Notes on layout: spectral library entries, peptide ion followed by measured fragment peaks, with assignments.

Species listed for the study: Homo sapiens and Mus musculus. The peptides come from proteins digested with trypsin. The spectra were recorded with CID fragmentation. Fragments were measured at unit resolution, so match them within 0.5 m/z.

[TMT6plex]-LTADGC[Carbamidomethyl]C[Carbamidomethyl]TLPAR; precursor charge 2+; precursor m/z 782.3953
-----
mz 1409.54, height 0.24
mz 1407.42, height 0.15
mz 1406.37, height 0.10
mz 1405.38, height 0.08
mz 1389.29, height 0.11
mz 1335.45, height 0.11
mz 1334.43, height 0.08
mz 1222.60, height 0.27, label y11+i
mz 1221.57, height 0.42, label y11
mz 1144.54, height 0.11
mz 1108.36, height 0.11, label b8
mz 1094.76, height 0.09
mz 1090.56, height 0.08, label b8-H2O
mz 1049.54, height 0.25, label y9
mz 1001.17, height 0.08
mz 975.23, height 0.08
mz 963.64, height 0.10
mz 962.36, height 0.10
mz 935.49, height 0.39, label y8+i
mz 934.31, height 0.98, label y8
mz 918.15, height 0.10
mz 847.48, height 0.14, label b6
mz 828.65, height 0.09
mz 776.35, height 0.10
mz 773.26, height 0.38, label precursor-H2O²⁺
mz 768.42, height 0.09
mz 765.82, height 0.11
mz 765.11, height 0.31
mz 764.21, height 0.34
mz 760.60, height 0.46
mz 759.64, height 0.22
mz 759.03, height 0.27
mz 758.04, height 0.09
mz 755.13, height 0.08
mz 752.14, height 0.11
mz 751.34, height 0.14
mz 750.61, height 0.09
mz 749.63, height 0.10
mz 747.17, height 0.11
mz 746.51, height 0.25
mz 743.06, height 0.12
mz 742.18, height 0.10
mz 741.34, height 0.09
mz 733.62, height 0.11
mz 730.04, height 0.10
mz 729.01, height 0.10
mz 728.06, height 0.11
mz 707.04, height 0.08
mz 702.74, height 0.08
mz 690.85, height 0.10
mz 685.47, height 0.08
mz 631.42, height 0.23, label b4+i
mz 630.34, height 1.00, label b4
mz 618.61, height 0.11
mz 592.54, height 0.10
mz 572.93, height 0.12
mz 572.21, height 0.08
mz 515.33, height 0.10, label b3
mz 457.32, height 0.08
mz 444.35, height 0.13, label b2
mz 400.40, height 0.10
mz 343.37, height 0.25, label b1 or y3
mz 315.39, height 0.16, label a1
mz 230.11, height 0.13
-----
Reliability: 0.99